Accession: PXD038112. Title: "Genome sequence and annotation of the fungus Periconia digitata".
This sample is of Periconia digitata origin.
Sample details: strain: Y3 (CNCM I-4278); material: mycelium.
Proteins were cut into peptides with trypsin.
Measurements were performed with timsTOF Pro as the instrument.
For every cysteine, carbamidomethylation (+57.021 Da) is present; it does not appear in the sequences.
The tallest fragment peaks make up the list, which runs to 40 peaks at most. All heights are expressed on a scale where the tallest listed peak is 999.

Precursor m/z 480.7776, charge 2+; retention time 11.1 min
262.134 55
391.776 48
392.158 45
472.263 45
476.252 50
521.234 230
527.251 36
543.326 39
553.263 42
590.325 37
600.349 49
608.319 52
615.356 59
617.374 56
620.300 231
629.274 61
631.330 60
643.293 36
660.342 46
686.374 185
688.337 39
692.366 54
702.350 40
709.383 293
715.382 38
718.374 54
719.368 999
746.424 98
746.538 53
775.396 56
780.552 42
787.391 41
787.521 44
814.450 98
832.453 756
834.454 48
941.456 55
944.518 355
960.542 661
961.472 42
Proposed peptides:
  KLVVCVDK - secure, 99%
Mods: only the fixed ones; Share of listed intensity explained: 59%; Cleavages seen: 7 of 7; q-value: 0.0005; Organism: Periconia digitata; Neutral mass: 959.541 Da; Order not shown by the fragments: none
Interpreted peaks: 262.134 is y2, 472.263 is prec-NH3++, 521.234 is y4, 600.349 is b5, 620.300 is y5, 702.350 is y6-NH3, 719.368 is y6, 814.450 is b7, 832.453 is y7, 960.542 is prec